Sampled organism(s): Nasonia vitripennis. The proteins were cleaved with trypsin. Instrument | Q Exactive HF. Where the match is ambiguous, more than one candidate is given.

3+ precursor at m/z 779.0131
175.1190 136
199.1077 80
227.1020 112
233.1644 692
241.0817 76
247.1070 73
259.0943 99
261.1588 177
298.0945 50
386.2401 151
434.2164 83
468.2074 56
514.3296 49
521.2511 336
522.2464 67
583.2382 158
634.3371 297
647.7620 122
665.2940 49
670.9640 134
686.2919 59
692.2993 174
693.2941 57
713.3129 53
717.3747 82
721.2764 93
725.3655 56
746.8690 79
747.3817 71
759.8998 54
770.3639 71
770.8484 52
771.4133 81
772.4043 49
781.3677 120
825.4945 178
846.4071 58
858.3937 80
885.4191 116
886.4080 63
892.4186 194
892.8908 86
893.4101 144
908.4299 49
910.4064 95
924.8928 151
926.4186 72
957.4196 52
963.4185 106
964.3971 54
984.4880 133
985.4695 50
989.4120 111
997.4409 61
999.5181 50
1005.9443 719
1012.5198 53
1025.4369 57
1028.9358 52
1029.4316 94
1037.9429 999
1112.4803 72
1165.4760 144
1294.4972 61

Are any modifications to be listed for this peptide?
Yes, report oxidation on M14 and carbamidomethylation on C17.

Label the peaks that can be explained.
y1+ 175.1190
y3+ 434.2164
y4+ 521.2511
y5+ 634.3371
y6+ 781.3677
y7+ 910.4064
y8+ 1025.4369
y9+ 1112.4803
y15++ 924.8928
y16++ 989.4120
y17++ 1037.9429
y17+++ 692.2993
b2+ 261.1588
b12++ 713.3129
y6-CH4SO+ 717.3747
y7-CH4SO+ 846.4071
y15-CH4SO++ 892.8908
y16-CH4SO++ 957.4196
y17-CH4SO++ 1005.9443
y17-H2O++ 1028.9358
y17-NH3++ 1029.4316
b9-NH3++ 522.2464
a2+ 233.1644
int(PE-CO) 199.1077
int(PE) 227.1020

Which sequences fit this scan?
FLPENTRDSYSDEM[+15.9949]LSC[+57.0215]VR
Estimated probability: 0.99